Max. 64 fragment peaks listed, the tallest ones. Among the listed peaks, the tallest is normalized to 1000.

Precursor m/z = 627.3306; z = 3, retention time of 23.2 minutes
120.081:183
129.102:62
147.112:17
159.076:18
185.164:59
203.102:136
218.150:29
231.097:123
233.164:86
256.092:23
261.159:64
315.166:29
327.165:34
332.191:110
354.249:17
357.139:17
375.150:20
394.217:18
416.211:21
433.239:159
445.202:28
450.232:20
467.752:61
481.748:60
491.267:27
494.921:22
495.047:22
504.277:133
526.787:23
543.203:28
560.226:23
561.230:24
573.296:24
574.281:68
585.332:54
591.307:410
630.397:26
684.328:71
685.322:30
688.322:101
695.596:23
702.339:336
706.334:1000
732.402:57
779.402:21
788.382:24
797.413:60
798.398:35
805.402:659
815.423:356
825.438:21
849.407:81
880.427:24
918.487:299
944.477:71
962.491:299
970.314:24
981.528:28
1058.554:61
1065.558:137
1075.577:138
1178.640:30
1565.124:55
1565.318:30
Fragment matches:
- 147.112: y1
- 218.150: y2
- 332.191: y3
- 433.239: y4
- 504.277: y5
- 591.307: y6
- 706.334: y7
- 805.402: y8
- 918.487: y9
- 1065.558: y10
- 1178.640: y11
- 825.438: y15(2+)
- 231.097: b2
- 574.281: b5
- 702.339: b6
- 815.423: b7
- 962.491: b8
- 481.748: b8(2+)
- 1075.577: b9
- 129.102: y1-H2O
- 315.166: y3-NH3
- 416.211: y4-NH3
- 573.296: y6-H2O
- 688.322: y7-H2O
- 788.382: y8-NH3
- 684.328: b6-H2O
- 797.413: b7-H2O
- 798.398: b7-NH3
- 944.477: b8-H2O
- 1058.554: b9-NH3
- 203.102: a2
- 159.076: SA internal
- 233.164: IF-CO internal
- 261.159: IF internal
- 375.150: DSAT internal
- 120.081: imm F
Putative IDs:
* TETNKQIFLVDSATNAK - 99%
Modifications: none
Elemental formula: C81H134N22O29
Error: +0.7 ppm
Matched intensity: 86%
Bond coverage: 13 of 16
Protein match: Ribosomal protein L3 (SS50377_14282, V6LM36)
Position in protein: 275-291
Precursor neutral mass: 1878.970 Da
Residues whose order the peaks leave open: T1-E2, T3-K5

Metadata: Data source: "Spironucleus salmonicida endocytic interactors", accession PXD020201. In terms of species, the sample is from Spironucleus salmonicida. Conditions of this sample: extract: native anti-HA co-immunoprecipitation eluate. The proteins had been digested by trypsin. Instrument: Orbitrap Fusion Lumos.